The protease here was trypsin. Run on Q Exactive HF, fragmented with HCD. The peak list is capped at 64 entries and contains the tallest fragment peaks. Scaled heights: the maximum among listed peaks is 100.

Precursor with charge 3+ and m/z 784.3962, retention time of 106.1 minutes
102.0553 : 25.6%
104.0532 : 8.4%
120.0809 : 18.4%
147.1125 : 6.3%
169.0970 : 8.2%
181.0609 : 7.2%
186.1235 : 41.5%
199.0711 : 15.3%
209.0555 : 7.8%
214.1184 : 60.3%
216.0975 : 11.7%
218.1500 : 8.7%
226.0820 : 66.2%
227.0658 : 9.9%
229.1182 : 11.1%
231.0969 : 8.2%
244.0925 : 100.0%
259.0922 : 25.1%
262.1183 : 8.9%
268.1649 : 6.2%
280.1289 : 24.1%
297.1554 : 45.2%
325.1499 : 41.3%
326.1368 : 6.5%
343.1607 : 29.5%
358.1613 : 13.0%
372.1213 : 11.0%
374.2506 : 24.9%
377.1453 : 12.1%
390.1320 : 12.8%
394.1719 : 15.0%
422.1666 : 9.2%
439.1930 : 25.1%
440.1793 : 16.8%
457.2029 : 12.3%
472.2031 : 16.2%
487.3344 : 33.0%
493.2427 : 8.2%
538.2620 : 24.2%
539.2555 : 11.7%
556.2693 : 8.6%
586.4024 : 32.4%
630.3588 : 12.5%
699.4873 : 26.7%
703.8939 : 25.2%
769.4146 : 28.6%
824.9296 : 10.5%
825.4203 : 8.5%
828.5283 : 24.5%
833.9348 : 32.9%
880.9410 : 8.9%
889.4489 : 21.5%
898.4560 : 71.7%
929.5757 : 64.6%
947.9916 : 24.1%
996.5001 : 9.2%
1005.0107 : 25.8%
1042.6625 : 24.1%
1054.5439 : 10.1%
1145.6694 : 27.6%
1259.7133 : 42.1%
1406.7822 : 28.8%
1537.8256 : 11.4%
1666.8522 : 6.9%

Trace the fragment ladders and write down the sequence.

The precursor at m/z 784.3962 with charge 3+ has a neutral mass of 2350.167 Da.

y series, read from the C-terminus, starting from water plus a proton (19.018):
y1 147.1125: +128.0947 = K
y2 218.1500: +71.0375 = A
y3 374.2506: +156.1006 = R
y4 487.3344: +113.0838 = L/I
y5 586.4024: +99.0680 = V
y6 699.4873: +113.0849 = L/I
y7 828.5283: +129.0410 = E
y8 929.5757: +101.0474 = T
y9 1042.6625: +113.0868 = L/I
y10 1145.6694: +103.0069 = C
y11 1259.7133: +114.0439 = N
y12 1406.7822: +147.0689 = F
y13 1537.8256: +131.0434 = M
y14 1666.8522: +129.0266 = E
Intact peptide (MH+) less the final y ion: 684.32 = residues not identified by this step

b ions, from the N-terminus, starting at a proton (1.007):
b2 244.0925: +243.0852 = a gap, perhaps D + Q, or E + N, or G + W
b3 343.1607: +99.0682 = V
b4 457.2029: +114.0422 = N
b5 556.2693: +99.0664 = V

Joining the ladders at b 556.2693 and y 1666.8522: 129.06 = E

The steps fix [gap 243.0852]VNVEEMFNCLTELVLRAK, where a mass stands for residues that they leave open. L stands for leucine or isoleucine, which have the same mass.

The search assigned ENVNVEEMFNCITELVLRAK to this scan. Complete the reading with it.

EN accounts for the 243.0852 gap (calc. 243.086).
Whole peptide: calculated 2350.166 Da, measured 2350.167.

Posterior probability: 99%
Fragment matches: y1 at 147.1125 | y2 at 218.1500 | y3 at 374.2506 | y4 at 487.3344 | y5 at 586.4024 | y6 at 699.4873 | y7 at 828.5283 | y8 at 929.5757 | y9 at 1042.6625 | y10 at 1145.6694 | y11 at 1259.7133 | y11++ at 630.3588 | y12 at 1406.7822 | y12++ at 703.8939 | y13 at 1537.8256 | y13++ at 769.4146 | y14 at 1666.8522 | y14++ at 833.9348 | y15++ at 898.4560 | y16++ at 947.9916 | y17++ at 1005.0107 | y18++ at 1054.5439 | b2 at 244.0925 | b3 at 343.1607 | b4 at 457.2029 | b5 at 556.2693 | y14-H2O++ at 824.9296 | y14-NH3++ at 825.4203 | y15-H2O++ at 889.4489 | y17-NH3++ at 996.5001 | b2-H2O at 226.0820 | b2-NH3 at 227.0658 | b3-H2O at 325.1499 | b3-NH3 at 326.1368 | b4-H2O at 439.1930 | b4-NH3 at 440.1793 | b5-H2O at 538.2620 | a1 at 102.0553 | a2 at 216.0975 | internal-NV-CO at 186.1235 | internal-NV at 214.1184 | internal-VE at 229.1182 | internal-TE at 231.0969 | internal-EE at 259.0922 | internal-FN at 262.1183 | internal-VEE at 358.1613 | internal-EEM-H2O at 372.1213 | internal-EEM at 390.1320 | internal-NVEE at 472.2031 | imm. M at 104.0532 | imm. F at 120.0809